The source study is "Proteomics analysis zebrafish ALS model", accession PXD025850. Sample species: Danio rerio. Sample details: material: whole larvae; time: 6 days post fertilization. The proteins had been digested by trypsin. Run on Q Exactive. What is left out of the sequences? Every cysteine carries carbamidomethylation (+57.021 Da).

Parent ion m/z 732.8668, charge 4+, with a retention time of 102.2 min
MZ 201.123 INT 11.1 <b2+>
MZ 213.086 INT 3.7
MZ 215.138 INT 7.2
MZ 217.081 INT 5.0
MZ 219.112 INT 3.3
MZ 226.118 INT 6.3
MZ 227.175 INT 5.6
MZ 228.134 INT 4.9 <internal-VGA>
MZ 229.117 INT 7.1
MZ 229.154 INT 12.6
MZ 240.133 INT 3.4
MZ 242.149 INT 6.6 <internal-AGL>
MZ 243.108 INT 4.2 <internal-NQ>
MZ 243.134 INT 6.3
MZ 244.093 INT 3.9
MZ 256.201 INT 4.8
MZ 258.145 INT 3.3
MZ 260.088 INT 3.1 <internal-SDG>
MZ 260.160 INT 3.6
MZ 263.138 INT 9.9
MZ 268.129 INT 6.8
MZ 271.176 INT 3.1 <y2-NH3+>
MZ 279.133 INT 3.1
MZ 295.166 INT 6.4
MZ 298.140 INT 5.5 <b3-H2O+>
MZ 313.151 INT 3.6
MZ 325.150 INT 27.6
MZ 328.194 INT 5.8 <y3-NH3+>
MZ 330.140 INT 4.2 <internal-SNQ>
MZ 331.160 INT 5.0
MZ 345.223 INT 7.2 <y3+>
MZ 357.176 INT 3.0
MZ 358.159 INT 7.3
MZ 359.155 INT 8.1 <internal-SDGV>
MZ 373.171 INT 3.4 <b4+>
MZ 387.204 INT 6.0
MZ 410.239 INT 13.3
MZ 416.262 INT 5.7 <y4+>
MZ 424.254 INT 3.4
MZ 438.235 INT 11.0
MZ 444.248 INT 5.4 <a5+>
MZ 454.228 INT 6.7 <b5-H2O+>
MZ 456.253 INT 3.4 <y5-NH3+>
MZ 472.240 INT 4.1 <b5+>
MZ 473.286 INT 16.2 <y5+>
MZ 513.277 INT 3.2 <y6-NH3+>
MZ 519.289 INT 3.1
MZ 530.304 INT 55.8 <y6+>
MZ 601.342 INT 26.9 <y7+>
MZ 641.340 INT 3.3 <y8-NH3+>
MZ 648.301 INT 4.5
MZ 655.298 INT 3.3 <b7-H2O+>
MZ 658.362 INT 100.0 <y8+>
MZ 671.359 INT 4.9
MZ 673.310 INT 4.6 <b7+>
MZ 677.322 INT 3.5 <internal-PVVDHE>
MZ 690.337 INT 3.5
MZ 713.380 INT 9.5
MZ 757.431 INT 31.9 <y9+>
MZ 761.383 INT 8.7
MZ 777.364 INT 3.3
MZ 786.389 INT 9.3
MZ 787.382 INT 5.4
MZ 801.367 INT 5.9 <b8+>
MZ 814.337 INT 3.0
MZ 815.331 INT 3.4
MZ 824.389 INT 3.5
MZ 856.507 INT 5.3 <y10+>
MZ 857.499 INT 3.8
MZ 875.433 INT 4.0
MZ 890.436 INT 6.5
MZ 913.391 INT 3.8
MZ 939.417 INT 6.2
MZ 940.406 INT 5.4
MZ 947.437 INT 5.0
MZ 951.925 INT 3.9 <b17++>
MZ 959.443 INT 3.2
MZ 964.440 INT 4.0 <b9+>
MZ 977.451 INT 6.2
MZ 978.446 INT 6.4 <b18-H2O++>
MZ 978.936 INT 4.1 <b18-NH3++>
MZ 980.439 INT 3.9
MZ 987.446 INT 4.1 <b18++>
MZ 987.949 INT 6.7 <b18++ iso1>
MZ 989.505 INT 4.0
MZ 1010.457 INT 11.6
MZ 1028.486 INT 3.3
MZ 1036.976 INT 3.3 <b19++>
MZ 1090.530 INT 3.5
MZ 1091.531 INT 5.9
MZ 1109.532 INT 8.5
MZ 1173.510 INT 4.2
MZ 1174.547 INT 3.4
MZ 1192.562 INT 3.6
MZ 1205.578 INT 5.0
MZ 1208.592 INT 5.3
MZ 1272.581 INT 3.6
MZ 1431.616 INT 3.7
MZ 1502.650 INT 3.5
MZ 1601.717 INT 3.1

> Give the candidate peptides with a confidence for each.
ISDGVSNQYPVVDHEFDAVVVGAGGAGLR (confident, 99%)

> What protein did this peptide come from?
Succinate dehydrogenase [ubiquinone] flavoprotein subunit, mitochondrial (sdha, Q7ZVF3), residues 44 to 72.

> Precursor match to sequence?
That is an error of -1.1 ppm, since the calculated m/z is 732.8676.

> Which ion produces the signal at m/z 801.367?
That's b8+ at m/z 801.367, in other words the first 8 residues (ISDGVSNQ), charge 1+.

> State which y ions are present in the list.
y3, y4, y5, y6, y7, y8, y9 and y10.